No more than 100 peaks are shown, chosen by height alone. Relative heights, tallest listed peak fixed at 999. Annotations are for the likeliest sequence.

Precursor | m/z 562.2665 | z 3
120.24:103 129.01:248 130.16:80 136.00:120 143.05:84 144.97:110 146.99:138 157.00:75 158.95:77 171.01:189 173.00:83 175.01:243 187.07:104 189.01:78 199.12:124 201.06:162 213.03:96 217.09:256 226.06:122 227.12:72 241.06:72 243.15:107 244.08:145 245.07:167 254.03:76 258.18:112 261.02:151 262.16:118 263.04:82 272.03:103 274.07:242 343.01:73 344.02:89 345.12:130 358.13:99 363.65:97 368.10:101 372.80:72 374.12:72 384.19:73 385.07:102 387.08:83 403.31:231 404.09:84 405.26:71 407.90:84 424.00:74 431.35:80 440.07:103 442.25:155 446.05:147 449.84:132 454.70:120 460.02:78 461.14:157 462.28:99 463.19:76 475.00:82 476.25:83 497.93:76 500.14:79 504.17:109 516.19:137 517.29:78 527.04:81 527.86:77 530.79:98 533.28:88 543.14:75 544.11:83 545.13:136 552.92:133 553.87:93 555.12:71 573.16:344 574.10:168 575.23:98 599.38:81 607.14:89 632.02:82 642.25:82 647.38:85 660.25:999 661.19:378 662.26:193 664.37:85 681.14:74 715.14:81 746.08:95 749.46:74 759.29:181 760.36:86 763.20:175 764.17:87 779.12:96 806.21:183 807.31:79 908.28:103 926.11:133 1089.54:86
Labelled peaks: 157.00 is y1-18, 173.00 is b3(2+), 175.01 is y1, 189.01 is a2, 274.07 is y2, 345.12 is b3, 385.07 is y3-18, 460.02 is b4, 516.19 is y4, 573.16 is y5, 574.10 is y5+i, 607.14 is b5, 642.25 is y6-18 or b12(2+), 660.25 is y6, 661.19 is y6+i, 759.29 is y7, 760.36 is y7+i, 779.12 is b7, 908.28 is b8-18
Putative IDs:
1. TDKDM(+15.99)DGFVSGLEVR [99%]
Calculated monoisotopic mass: 1683.7774 Da
Precursor mass error: +0.2 ppm
Cleavages seen: 10 of 14
Protein's organism: Homo sapiens
Neutral mass: 1683.778 Da
Order not shown by the fragments: T1-K3, D6-G7, L12-E13

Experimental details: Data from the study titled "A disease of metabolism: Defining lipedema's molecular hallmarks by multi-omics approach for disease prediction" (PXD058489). Material from Homo sapiens was analysed. Sample conditions: run type: fraction series; material: subcutaneous adipose tissue; fraction: gel slice 1. The protease used was trypsin. Data acquired on Orbitrap Fusion Lumos. Fragments were measured at unit resolution, so match them within 0.5 m/z.